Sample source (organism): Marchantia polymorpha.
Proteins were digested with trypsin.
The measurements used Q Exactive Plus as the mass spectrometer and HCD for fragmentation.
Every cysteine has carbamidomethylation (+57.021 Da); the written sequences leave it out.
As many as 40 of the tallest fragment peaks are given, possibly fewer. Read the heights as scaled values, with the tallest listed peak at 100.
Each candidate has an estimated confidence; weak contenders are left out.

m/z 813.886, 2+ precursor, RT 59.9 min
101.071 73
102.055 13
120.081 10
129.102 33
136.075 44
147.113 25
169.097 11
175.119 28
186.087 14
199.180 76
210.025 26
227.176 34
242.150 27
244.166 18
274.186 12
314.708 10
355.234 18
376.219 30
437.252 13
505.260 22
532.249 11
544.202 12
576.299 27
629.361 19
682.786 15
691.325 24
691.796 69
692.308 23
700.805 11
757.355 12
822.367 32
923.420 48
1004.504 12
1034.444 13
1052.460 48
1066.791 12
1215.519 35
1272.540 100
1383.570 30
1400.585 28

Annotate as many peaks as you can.
- 147.113: y1 +K
- 376.219: y3 +TQ
- 505.260: y4 +E
- 576.299: y5 +A
- 691.325: y6 +D
- 822.367: y7 +M
- 923.420: y8 +T
- 1052.460: y9 +E
- 1215.519: y10 +Y
- 1272.540: y11 +G
- 700.805: y12++ +Q
- 227.176: b2 +LL
- 355.234: b3 +Q
- 129.102: y1-H2O
- 1383.570: y12-NH3
- 691.796: y12-H2O++
- 1034.444: b9-NH3
- 199.180: a2
- 186.087: internal-QG
- 242.150: internal-LQ
- 101.071: imm. Q
- 102.055: imm. E
- 136.075: imm. Y

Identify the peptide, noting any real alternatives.
1) LLQGYETMDAETQK 99%

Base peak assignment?
Peak at m/z 1272.540, assigned y11: the last 11 residues (GYETMDAETQK), charge 1+.

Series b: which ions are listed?
b2 and b3.